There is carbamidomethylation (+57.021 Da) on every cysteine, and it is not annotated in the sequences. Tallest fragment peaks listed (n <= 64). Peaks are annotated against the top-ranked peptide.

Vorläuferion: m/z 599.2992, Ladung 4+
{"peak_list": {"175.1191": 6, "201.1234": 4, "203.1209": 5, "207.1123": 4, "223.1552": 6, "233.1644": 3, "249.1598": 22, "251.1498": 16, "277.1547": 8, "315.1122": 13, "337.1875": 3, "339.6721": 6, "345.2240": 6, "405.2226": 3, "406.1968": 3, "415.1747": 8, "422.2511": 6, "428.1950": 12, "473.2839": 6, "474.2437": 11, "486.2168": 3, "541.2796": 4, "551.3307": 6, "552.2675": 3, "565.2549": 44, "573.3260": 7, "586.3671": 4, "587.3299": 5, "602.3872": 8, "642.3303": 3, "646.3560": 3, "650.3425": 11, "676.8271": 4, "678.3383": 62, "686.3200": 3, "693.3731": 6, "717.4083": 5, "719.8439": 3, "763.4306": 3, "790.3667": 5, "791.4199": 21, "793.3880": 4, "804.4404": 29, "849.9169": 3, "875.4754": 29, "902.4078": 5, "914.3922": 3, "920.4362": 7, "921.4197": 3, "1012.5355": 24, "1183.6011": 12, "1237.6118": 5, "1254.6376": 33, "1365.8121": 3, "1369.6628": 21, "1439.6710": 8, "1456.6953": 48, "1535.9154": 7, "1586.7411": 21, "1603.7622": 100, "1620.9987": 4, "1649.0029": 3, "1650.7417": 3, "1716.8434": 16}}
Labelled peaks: y15 (1603.7622), b6 (678.3383), y14 (1456.6953), b5 (565.2549), y12 (1254.6376), y7 (804.4404), y8 (875.4754), y9 (1012.5355), b7 (791.4199), y15-NH3 (1586.7411), y13 (1369.6628), b2 (251.1498), y16 (1716.8434), int. PGC (315.1122), int. LPGC (428.1950), y11 (1183.6011), a6 (650.3425), y14-NH3 (1439.6710), y1 (175.1191), y3 (345.2240), b6++ (339.6721), y4 (473.2839), a2 (223.1552), y6 (717.4083), y12-NH3 (1237.6118), y5 (586.3671), int. PGCLI (541.2796), y13-NH3++ (676.8271), b4 (405.2226), y14-H2O++ (719.8439), a7 (763.4306), y16-H2O++ (849.9169)
Shortlist:
1. HLPGCLIFSDAGNHASMIQGIR, very strong
PTMs: only the fixed ones | Calculated mass: 2393.1733 Da | Matched intensity: 77% | Bond coverage: 17 of 21 | Organism: Nematostella vectensis

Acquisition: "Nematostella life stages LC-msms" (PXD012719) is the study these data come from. Sample organism: Nematostella vectensis. The digest was prepared with trypsin. The instrument was Q Exactive. Peaks come from MaxQuant's processed lists, in which most multiply charged fragments are given as 1+.